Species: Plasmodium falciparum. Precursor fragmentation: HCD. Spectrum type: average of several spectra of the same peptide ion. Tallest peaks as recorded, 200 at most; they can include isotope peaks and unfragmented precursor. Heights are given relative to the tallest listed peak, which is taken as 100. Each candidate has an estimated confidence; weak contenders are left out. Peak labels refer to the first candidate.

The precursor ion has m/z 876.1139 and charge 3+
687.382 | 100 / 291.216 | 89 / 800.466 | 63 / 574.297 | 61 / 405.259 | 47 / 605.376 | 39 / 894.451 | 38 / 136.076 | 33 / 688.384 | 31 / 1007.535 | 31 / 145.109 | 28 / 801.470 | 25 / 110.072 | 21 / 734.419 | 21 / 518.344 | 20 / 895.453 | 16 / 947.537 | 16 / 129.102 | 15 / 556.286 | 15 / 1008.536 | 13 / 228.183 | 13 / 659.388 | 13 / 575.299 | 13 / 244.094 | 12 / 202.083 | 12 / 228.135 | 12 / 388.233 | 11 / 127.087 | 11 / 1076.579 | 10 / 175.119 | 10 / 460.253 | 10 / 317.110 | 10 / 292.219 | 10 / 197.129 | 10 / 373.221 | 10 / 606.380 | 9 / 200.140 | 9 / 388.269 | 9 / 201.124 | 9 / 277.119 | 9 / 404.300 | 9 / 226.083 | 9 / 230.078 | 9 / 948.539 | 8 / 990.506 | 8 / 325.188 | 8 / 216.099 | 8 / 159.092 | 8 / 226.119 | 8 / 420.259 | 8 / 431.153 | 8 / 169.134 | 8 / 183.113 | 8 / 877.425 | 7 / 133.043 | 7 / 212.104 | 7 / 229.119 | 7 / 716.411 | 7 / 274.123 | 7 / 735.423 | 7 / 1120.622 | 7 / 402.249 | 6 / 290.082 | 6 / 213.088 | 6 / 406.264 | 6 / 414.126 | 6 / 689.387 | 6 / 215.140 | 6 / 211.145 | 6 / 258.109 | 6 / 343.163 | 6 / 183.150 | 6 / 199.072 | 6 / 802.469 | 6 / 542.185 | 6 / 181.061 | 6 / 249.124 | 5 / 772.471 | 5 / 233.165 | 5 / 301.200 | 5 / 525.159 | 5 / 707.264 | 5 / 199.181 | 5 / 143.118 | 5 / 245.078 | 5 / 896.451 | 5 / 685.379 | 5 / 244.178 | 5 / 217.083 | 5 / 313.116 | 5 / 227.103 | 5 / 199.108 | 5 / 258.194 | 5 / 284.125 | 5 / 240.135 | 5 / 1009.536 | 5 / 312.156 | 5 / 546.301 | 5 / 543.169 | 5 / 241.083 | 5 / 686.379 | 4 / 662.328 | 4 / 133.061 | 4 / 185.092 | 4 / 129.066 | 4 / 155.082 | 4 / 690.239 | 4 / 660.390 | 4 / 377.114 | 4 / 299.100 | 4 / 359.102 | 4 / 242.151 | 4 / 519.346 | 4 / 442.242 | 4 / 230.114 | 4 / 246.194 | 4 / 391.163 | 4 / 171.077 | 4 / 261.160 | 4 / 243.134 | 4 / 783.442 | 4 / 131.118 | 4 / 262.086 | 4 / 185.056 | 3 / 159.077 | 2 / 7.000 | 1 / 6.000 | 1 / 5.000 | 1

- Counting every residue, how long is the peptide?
  The peptide is 20 residues long.

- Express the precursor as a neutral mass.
  2625.320 Da; that is (m/z − 1.00728) times 3.

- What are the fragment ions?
  * 291.22 = y1
* 405.26 = y2
* 518.34 = y3
* 605.38 = y4
* 734.42 = y5
* 894.45 = y6
* 1007.54 = y7
* 1120.62 = y8
* 244.18 = b1
* 373.22 = b2
* 460.25 = b3
* 574.30 = b4
* 687.38 = b5
* 800.47 = b6
* 947.54 = b7
* 1076.58 = b8
* 388.23 = y2-17
* 716.41 = y5-18
* 990.51 = y7-17
* 442.24 = b3-18
* 556.29 = b4-18
* 783.44 = b6-17
* 546.30 = a4
* 659.39 = a5
* 772.47 = a6
* 183.11 = SL-18 internal
* 199.07 = ES-18 internal
* 200.14 = NL-28 internal
* 201.12 = SL internal
* 202.08 = SN internal
* 216.10 = EN-28 internal
* 217.08 = ES internal
* 226.08 = EN-18 internal
* 228.14 = NL internal
* 229.12 = DI internal
* 230.08 = ND internal
* 233.17 = LF-28 internal
* 244.09 = EN internal
* 249.12 = FE-28 internal
* 261.16 = LF internal
* 262.09 = C[Carbamidomethyl]E-28 internal
* 274.12 = LC[Carbamidomethyl] internal
* 277.12 = FE internal
* 290.08 = C[Carbamidomethyl]E internal
* 299.10 = SND-18 internal
* 317.11 = SND internal
* 343.16 = NDI internal
* 359.10 = C[Carbamidomethyl]ES-18 internal
* 377.11 = C[Carbamidomethyl]ES internal
* 391.16 = FEN internal
* 431.15 = NSND internal
* 133.04 = imm(C(cam))
* 145.11 = whole tag
* 292.22 = y1 isotope
* 406.26 = y2 isotope
* 519.35 = y3 isotope
* 575.30 = b4 isotope
* 606.38 = y4 isotope
* 660.39 = a5 isotope
* 688.38 = b5 isotope
* 689.39 = b5 2nd isotope
* 735.42 = y5 isotope
* 801.47 = b6 isotope
* 802.47 = b6 2nd isotope
* 895.45 = y6 isotope
* 896.45 = y6 2nd isotope
* 948.54 = b7 isotope
* 1008.54 = y7 isotope
* 1009.54 = y7 2nd isotope

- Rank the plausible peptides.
  [iTRAQ4plex]-VESNLLFENSNDILC[Carbamidomethyl]ESLNK[iTRAQ4plex]
Confidence: 0.99